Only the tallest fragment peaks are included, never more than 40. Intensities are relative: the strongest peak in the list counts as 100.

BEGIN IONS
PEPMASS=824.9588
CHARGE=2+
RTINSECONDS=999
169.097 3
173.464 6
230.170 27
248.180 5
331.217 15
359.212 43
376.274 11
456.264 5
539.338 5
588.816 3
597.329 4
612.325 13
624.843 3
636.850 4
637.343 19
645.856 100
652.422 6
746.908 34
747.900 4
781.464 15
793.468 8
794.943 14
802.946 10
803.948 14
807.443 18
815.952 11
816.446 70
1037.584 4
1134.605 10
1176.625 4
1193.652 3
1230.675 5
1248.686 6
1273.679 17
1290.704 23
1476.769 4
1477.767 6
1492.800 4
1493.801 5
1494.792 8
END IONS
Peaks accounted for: [(612.33, "y5"), (1193.65, "y10"), (597.33, "y10^2"), (1290.70, "y11"), (645.86, "y11^2"), (359.21, "b1"), (456.26, "b2"), (1037.58, "b7"), (1176.63, "y10-NH3"), (588.82, "y10-NH3^2"), (1273.68, "y11-NH3"), (636.85, "y11-H2O^2"), (637.34, "y11-NH3^2"), (331.22, "a1"), (815.95, "p-H2O^2"), (816.45, "p-NH3^2"), (230.17, "intact tag")]
Assignment: [TMT6plex]-EPPLTNRPWGPR, 0.90
Mods: a TMT 6/10/11-plex tag on the N-terminus
Monoisotopic mass: 1647.9048 Da
Bond coverage: 3 of 11
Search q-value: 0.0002
Protein: Urease accessory protein ureG-like protein (CTHT_0002190, G0RZ97)
Organism: Chaetomium thermophilum
Observed mass: 1647.903 Da
Order not shown by the fragments: P3-R7, P8-R12

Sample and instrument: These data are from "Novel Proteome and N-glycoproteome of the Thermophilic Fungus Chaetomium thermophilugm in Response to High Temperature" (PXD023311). Taxonomy: Thermochaetoides thermophila. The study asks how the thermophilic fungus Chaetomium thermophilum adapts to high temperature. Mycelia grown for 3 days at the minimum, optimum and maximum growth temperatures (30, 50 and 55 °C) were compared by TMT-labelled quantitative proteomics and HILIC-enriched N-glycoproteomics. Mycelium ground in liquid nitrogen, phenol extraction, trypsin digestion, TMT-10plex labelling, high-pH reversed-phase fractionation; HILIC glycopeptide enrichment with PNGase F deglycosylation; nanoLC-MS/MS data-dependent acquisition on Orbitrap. Experimental condition: strain: CGMCC 3.17990; material: mycelium; medium: CCM medium; time: 3 days growth; temperature: 30, 50 and 55 °C mixed in one TMT set; fraction: 3. The enzyme used for digestion was trypsin. Setup: Q Exactive Plus, HCD.